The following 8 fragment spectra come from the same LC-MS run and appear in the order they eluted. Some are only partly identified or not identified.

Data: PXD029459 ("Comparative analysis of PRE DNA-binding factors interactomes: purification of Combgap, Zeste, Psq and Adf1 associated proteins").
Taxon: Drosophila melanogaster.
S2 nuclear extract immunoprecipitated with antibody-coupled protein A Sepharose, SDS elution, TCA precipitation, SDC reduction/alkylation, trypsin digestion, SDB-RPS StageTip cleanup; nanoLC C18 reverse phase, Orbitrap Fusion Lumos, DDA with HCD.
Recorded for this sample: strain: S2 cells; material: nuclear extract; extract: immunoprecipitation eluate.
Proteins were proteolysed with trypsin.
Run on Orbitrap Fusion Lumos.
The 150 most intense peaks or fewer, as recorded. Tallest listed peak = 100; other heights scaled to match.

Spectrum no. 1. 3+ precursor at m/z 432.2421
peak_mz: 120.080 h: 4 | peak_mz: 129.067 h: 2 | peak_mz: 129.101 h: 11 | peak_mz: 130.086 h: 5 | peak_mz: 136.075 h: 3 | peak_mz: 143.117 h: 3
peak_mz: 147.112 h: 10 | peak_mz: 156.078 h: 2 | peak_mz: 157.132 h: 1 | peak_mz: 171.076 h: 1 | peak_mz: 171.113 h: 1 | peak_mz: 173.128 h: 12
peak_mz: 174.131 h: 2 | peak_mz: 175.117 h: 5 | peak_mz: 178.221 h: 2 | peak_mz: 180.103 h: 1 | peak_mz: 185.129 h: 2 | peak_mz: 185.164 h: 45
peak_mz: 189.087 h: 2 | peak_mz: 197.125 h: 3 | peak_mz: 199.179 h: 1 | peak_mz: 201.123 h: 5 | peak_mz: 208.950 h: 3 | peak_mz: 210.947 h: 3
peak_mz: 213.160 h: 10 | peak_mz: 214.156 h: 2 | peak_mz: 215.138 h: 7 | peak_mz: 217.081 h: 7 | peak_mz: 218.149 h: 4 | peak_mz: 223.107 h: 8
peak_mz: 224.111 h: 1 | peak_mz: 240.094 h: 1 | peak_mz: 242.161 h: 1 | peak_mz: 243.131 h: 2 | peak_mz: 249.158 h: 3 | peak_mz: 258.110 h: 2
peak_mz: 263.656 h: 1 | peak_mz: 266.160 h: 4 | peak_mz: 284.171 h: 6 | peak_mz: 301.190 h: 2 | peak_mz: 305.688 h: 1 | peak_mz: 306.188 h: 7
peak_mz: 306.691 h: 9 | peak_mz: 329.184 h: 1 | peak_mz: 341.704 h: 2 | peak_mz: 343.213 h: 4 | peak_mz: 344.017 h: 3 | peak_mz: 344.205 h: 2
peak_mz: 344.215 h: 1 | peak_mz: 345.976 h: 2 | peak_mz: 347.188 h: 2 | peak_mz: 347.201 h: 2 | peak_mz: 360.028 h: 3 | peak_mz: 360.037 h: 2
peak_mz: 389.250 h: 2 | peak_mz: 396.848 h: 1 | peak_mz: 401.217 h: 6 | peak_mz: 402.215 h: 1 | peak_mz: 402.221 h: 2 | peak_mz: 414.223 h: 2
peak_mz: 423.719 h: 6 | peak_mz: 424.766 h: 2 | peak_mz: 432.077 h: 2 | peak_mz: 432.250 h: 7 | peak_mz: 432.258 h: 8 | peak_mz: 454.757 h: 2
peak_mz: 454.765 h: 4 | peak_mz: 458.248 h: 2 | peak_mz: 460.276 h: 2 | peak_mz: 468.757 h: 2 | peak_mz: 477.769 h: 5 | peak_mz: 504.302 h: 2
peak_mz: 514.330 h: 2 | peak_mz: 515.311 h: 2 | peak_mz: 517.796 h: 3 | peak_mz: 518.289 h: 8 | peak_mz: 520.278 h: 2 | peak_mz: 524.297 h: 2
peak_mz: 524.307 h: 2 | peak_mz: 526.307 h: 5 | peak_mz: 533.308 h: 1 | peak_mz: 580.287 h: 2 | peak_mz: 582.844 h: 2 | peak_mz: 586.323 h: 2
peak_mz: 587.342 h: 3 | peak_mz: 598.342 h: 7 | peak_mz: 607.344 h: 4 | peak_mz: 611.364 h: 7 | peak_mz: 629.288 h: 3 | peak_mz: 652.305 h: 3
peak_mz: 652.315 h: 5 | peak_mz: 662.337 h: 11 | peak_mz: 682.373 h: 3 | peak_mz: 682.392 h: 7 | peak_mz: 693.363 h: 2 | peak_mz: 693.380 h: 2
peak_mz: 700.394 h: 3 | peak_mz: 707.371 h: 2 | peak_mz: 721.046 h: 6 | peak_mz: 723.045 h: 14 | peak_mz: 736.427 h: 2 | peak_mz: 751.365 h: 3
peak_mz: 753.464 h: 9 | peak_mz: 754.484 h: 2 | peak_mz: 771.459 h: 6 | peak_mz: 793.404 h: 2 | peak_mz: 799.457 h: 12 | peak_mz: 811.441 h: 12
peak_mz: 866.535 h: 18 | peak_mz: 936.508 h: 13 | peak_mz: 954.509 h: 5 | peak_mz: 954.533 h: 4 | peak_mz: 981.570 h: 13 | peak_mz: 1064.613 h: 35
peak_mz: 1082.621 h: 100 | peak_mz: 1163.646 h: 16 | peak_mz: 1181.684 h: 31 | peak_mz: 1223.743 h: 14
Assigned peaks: 175.117: y1, 389.250: y3, 526.307: y4, 263.656: y4++, 682.392: y6, 341.704: y6++, 811.441: y7, 243.131: b2, 517.796: y9-H2O++, 518.289: y9-NH3++, 652.315: b6-H2O, 215.138: a2
Proposed peptides:
1. IEQIEGVHTIR (90%)
Modified residues: none
Precursor error: +0.3 ppm
Cleavages seen: 6 of 10
Measured neutral mass: 1293.704 Da

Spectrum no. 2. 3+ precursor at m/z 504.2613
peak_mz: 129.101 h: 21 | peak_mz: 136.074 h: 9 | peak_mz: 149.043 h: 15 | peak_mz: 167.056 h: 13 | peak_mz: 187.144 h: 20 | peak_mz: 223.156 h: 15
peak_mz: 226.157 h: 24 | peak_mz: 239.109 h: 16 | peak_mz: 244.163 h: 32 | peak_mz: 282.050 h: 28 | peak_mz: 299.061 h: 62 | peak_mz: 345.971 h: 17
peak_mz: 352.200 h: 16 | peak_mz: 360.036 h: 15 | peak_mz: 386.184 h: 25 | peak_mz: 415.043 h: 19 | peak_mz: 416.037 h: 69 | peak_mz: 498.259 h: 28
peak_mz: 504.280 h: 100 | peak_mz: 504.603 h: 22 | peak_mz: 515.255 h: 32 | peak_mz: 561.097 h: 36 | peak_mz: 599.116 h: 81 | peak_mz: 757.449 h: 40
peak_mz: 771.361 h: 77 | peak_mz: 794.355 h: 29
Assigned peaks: 244.163: y2, 771.361: y6, 386.184: y6++, 239.109: b2, 515.255: b4, 129.101: y1-H2O, 498.259: prec-H2O+++, 136.074: imm(Y)
Proposed peptides:
1. HTLYPKPDEWPK (90%)
Modified residues: none
Precursor error: +0.3 ppm
Cleavages seen: 4 of 11
Species: Drosophila melanogaster
Measured neutral mass: 1509.762 Da

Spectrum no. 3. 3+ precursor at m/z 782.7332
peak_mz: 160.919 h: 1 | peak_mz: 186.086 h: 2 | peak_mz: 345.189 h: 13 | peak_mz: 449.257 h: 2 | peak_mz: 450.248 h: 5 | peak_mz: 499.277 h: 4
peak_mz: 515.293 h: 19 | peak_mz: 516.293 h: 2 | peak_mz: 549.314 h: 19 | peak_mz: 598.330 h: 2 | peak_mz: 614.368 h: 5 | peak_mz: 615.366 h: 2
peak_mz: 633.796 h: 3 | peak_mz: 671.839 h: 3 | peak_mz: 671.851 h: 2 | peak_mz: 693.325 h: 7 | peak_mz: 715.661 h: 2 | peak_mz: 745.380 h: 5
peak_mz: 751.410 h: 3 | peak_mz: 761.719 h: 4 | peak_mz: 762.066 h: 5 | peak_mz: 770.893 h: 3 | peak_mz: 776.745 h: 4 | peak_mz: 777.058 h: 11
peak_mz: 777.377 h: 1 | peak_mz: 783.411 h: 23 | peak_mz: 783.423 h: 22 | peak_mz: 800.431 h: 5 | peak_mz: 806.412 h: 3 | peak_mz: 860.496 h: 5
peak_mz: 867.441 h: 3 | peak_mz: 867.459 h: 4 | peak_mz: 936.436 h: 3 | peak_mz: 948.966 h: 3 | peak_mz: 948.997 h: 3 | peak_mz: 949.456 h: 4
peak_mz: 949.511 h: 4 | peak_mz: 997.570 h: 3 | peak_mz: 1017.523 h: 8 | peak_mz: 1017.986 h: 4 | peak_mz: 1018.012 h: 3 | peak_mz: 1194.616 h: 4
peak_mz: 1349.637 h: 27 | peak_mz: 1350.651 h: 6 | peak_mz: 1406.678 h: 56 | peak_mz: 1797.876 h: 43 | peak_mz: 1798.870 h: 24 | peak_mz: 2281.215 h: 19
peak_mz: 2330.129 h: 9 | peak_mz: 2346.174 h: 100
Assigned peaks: 693.325: y6, 806.412: y7, 1349.637: y12, 1797.876: y16, 948.966: y17++, 1017.523: y18++, 450.248: b4, 549.314: b5, 860.496: b8, 997.570: b9, 499.277: b9++, 598.330: b11++, 770.893: b14++, 776.745: prec-H2O+++, 777.058: prec-NH3+++, 2346.174: prec, 1350.651: y12 13C, 1798.870: y16 13C
Proposed peptides:
1. LAQHVPTLHPTSEELSIGNM(ox)R (90%)
Modified residues: oxidation on M20
Precursor error: -0.9 ppm
Cleavages seen: 8 of 20
Species: Drosophila melanogaster
Measured neutral mass: 2345.178 Da

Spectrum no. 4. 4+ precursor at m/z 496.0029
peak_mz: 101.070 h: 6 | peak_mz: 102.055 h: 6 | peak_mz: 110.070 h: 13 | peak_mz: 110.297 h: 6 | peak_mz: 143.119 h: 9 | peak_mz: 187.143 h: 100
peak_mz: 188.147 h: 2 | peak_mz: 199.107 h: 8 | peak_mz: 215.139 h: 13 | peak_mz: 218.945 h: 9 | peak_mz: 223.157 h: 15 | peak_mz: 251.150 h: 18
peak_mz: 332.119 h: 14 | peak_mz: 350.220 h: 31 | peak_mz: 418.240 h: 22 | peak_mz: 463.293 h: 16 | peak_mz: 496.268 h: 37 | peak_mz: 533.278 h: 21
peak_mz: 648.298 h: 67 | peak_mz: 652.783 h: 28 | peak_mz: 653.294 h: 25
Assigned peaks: 418.240: y3, 648.298: y5, 652.783: y11++, 215.139: b2, 187.143: a2, 223.157: int. HL-CO, 251.150: int. HL, 350.220: int. IVH, 102.055: imm(E), 110.070: imm(H), 188.147: a2 13C
Proposed peptides:
1. TLIVHLPESEDVDDDRK (90%)
Modified residues: none
Precursor error: +1.3 ppm
Cleavages seen: 4 of 16
Species: Drosophila melanogaster
Measured neutral mass: 1979.982 Da

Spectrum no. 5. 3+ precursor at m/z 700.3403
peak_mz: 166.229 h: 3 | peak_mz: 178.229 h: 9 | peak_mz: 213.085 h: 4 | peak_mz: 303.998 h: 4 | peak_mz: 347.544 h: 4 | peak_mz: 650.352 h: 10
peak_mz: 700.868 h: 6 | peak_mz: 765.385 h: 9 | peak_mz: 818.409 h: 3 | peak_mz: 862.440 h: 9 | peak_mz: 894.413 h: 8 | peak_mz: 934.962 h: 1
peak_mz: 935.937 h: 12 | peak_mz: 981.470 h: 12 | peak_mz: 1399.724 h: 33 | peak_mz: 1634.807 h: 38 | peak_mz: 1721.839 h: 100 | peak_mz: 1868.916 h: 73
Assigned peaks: 650.352: y5, 765.385: y6, 894.413: y7, 981.470: y8, 1634.807: y14, 1721.839: y15, 1868.916: y16, 934.962: y16++, 213.085: b2-H2O
Proposed peptides:
1. ETFSSVRPDVSEDYNVVR (90%)
Modified residues: none
Precursor error: +1.1 ppm
Cleavages seen: 7 of 17
Measured neutral mass: 2097.999 Da

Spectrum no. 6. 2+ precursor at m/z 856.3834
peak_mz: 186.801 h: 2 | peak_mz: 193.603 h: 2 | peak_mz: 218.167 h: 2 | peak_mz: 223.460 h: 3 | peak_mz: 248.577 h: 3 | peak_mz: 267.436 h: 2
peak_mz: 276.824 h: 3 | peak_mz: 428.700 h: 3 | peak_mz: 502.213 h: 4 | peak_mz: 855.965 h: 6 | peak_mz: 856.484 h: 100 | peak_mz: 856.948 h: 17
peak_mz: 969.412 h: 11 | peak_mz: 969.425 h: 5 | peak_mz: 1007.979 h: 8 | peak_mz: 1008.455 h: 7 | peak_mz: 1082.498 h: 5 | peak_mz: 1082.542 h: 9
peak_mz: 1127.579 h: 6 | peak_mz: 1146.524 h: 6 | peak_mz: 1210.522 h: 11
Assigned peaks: 969.412: y8, 1082.498: y9, 502.213: b5
Proposed peptides:
1. SADEVQIDEFAANM(ox)R (60%)
Measured neutral mass: 1710.752 Da

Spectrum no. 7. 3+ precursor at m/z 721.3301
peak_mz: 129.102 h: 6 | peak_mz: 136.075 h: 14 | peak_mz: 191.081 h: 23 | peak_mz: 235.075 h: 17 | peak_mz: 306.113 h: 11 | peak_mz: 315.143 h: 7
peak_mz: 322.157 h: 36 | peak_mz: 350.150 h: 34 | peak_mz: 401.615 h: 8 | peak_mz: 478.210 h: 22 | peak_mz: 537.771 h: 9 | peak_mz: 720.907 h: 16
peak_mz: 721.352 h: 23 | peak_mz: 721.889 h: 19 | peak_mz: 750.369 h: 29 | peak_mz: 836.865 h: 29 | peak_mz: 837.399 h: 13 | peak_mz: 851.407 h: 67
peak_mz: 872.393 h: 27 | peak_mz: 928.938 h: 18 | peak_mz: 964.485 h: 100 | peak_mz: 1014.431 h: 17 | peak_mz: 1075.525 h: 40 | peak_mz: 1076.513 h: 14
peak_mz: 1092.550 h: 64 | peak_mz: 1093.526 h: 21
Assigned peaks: 1014.431: y8, 836.865: y15++, 872.393: y16++, 928.938: y17++, 235.075: b2, 306.113: b3
Proposed peptides:
1. M(ox)SALAGTDASKVEEDFTM(ox)AR (90%)
Modified residues: oxidation on M1 and oxidation on M18
Precursor error: +0.8 ppm
Cleavages seen: 5 of 19
Species: Drosophila melanogaster
Measured neutral mass: 2160.968 Da
Further peaks fit a co-eluting peptide: YWQLTSSNLDSK/2 at m/z 721.35, with 350.150: b2, 478.210: b3, 851.407: y8, 1092.550: y10, 1093.526: b9

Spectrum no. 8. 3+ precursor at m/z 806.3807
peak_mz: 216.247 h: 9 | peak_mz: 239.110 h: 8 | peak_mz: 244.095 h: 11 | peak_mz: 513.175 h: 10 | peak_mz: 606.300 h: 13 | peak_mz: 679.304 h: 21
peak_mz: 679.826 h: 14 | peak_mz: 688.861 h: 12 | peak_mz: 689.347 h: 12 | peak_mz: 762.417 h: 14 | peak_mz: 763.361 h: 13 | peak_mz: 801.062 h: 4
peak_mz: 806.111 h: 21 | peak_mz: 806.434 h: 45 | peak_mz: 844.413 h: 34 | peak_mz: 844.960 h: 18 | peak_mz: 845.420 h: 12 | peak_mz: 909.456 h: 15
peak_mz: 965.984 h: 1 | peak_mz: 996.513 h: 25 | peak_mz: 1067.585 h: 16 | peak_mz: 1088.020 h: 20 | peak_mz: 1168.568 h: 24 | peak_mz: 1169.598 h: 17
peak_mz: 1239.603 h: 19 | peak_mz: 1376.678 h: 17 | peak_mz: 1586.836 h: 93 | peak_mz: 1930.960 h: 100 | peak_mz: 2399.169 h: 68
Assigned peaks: 909.456: y8, 996.513: y9, 1168.568: y11, 1239.603: y12, 1376.678: y13, 1586.836: y15, 1930.960: y18, 965.984: y18++, 244.095: b2, 679.826: y13-H2O++
Proposed peptides:
1. QDNEGWTPLHATASC(cam)GFVSIAR (90%)
Modified residues: carbamidomethylation on C15
Precursor error: -1.1 ppm
Cleavages seen: 8 of 21
Species: Drosophila melanogaster
Measured neutral mass: 2416.120 Da